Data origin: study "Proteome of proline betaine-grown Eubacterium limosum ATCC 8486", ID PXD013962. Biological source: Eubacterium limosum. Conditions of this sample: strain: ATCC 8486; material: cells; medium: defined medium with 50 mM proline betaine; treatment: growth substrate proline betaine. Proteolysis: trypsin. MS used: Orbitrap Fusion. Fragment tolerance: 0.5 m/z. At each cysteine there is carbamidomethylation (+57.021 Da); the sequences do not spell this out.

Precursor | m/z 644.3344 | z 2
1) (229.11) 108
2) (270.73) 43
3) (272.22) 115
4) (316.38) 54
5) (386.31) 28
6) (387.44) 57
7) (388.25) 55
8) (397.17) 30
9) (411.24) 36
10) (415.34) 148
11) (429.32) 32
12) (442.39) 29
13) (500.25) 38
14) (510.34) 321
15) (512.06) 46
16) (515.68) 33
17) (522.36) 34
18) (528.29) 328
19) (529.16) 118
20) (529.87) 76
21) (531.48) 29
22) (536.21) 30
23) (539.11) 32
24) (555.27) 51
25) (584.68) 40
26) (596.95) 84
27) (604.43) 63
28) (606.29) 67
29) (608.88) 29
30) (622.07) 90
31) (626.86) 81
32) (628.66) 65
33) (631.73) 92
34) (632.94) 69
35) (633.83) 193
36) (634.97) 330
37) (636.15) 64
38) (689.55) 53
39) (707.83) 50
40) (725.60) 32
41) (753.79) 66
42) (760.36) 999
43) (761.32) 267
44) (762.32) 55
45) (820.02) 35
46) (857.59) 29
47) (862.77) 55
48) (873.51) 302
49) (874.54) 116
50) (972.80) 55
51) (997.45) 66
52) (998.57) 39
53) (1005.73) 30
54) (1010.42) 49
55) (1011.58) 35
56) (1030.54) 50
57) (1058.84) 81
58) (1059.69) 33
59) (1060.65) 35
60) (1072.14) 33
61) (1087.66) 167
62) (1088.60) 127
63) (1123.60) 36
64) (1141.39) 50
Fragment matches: y6 760.36; y7 +I 873.51; y9 +DV 1087.66; b3 +TVD 316.38; b4 +V 415.34; b5 +I 528.29; b4-H2O 397.17; b5-H2O 510.34; b10-H2O 1123.60; a4 387.44; precursor-H2O^2 634.97; b5 isotope 529.16; y6 isotope 761.32; y7 isotope 874.54; y9 isotope 1088.60
Top hit: TVDVIPQQEMK
Confidence in the match: confident, 99%
Mods: none
Elemental formula: C55H94N14O19S
Monoisotopic mass: 1286.6540 Da
Precursor mass error: +0.2 ppm
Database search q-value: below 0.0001
Precursor neutral mass: 1286.654 Da
Order not shown by the fragments: T1-V2, P6-K11